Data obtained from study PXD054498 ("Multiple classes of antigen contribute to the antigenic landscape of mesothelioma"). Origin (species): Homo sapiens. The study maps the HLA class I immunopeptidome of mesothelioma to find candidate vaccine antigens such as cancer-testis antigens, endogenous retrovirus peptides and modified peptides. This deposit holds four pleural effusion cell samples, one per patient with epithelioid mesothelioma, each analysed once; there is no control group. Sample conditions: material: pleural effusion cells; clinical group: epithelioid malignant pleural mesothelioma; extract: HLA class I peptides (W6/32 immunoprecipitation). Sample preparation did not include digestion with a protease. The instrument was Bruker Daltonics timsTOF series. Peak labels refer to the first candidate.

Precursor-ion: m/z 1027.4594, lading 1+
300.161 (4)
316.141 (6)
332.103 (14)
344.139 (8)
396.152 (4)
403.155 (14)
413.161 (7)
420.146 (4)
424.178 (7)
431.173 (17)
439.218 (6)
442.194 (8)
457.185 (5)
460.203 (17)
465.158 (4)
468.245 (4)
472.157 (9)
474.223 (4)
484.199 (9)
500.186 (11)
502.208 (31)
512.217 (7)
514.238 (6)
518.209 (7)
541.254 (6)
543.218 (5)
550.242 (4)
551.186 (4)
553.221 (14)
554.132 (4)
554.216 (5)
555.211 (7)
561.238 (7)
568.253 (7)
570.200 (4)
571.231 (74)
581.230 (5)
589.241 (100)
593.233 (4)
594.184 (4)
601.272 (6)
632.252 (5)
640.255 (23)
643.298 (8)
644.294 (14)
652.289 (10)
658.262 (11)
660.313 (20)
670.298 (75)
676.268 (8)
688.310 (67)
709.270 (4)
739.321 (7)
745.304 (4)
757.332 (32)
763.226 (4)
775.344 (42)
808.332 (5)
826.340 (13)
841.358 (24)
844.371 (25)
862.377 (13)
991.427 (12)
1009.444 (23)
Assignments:
SDE internal 332.10
DEV internal 344.14
SDEV internal 431.17
y4 439.22
b5-H2O 442.19
b5 460.20
y5-H2O 550.24
y5 568.25
b6-H2O 571.23
b6 589.24
a7 660.31
b7-H2O 670.30
b7 688.31
b8-H2O 757.33
b8 775.34
y8 841.36
b9-H2O 844.37
b9 862.38
parent-H2O 1009.44
Sequence: SVASDEVSSF (confidence 0.99)
Formula: C43H66N10O19; Calculated monoisotopic mass: 1026.4506 Da; Error: +1.5 ppm; Explained intensity: 63%; Backbone bonds with an ion: 6 of 9; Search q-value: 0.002; Source protein: E3 ubiquitin-protein ligase CHFR (CHFR, Q96EP1); Precursor neutral mass: 1026.452 Da